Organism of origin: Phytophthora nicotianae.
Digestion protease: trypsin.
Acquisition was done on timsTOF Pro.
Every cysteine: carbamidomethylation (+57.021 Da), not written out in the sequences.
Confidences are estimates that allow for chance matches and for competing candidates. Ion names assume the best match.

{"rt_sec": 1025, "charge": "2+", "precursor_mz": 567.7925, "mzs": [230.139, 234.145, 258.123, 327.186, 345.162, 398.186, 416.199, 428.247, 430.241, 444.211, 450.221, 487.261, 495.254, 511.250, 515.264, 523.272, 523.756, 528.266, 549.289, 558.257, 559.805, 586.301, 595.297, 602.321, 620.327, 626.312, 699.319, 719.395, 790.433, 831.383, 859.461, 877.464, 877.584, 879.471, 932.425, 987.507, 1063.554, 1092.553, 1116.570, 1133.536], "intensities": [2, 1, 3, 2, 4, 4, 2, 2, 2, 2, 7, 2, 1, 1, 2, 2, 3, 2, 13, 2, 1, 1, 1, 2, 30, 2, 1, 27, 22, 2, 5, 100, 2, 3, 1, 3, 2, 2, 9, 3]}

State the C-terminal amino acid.
K = lysine.

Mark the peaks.
y2 +SK (234.15), y4 +SE (450.22), y5 +V (549.29), y6 +A (620.33), y7 +V (719.40), y8 +A (790.43), y9 +S (877.46), y10 +W (1063.55), b2 +AW (258.12), b4 +SA (416.20), b5 +V (515.26), b6 +A (586.30), y6-H2O (602.32), y9-H2O (859.46), y10-H2O++ (523.27), b4-H2O (398.19)

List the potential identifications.
AWSAVAVSESK, 0.99